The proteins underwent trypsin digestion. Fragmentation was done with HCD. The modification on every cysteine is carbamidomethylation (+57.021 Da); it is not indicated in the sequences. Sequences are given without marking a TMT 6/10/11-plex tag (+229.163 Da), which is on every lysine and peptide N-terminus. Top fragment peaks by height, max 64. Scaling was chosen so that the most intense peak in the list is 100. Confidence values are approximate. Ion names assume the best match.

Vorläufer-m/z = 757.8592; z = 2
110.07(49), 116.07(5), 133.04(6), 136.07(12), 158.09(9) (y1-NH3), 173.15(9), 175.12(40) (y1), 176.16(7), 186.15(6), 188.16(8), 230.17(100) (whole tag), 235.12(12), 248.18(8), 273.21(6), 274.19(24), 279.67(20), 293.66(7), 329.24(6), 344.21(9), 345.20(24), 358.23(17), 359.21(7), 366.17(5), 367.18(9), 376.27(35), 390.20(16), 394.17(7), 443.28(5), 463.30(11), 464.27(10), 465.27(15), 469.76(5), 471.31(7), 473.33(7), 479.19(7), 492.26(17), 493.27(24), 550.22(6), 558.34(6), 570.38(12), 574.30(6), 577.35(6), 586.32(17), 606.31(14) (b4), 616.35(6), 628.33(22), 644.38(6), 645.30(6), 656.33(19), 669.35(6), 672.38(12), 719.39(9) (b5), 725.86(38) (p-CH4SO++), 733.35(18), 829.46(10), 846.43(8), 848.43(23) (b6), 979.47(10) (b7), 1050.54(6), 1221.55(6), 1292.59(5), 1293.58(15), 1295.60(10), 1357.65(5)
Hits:
  STGMIEMVM(ox)DR: fair
  STGMIEM(ox)VMDR: speculative
Precursor neutral mass: 1513.704 Da